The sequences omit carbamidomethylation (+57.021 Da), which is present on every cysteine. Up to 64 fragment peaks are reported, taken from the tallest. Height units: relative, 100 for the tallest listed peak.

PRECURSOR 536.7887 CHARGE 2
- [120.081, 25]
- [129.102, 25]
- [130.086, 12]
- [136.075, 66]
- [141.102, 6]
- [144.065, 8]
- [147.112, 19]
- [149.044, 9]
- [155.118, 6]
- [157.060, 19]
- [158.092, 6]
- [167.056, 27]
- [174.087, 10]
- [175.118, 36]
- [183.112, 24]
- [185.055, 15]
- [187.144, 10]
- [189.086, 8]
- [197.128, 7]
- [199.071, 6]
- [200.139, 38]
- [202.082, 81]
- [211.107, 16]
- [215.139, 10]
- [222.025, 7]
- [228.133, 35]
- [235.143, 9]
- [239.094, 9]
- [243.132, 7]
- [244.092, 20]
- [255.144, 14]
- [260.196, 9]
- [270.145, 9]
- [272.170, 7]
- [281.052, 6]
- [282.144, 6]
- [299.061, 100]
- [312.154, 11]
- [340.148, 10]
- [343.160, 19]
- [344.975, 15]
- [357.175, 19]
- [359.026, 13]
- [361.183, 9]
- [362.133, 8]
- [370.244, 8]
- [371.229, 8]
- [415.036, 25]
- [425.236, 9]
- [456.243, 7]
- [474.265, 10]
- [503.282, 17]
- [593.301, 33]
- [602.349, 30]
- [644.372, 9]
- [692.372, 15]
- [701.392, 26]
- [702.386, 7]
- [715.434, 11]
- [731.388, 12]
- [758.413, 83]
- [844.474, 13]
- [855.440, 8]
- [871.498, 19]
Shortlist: {"SNIGGGLLADR": "99%"}
Modifications: none; Elemental formula: C44H77N15O16; Error: -4.1 ppm; Explained intensity: 29%; Bond coverage: 7 of 10; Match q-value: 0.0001; From protein: Centromere protein N (Cenpn, Q9CZW2); Position in protein: 275-285; Precursor neutral mass: 1071.563 Da; Residues whose order the peaks leave open: S1-N2, G6-L7, A9-D10
Explained peaks:
158.092	y1-NH3
174.087	a2
175.118	y1
185.055	b2-NH3
202.082	b2
228.133	int IGG
361.183	y3
474.265	y4
644.372	y6
701.392	y7
758.413	y8
871.498	y9

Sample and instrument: Sample: Mus musculus. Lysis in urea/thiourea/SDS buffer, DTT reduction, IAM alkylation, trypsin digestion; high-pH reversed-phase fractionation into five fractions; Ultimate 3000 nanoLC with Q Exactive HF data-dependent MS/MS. Protein digestion was performed with trypsin. The instrument in this experiment was Q Exactive HF; ions were fragmented by HCD.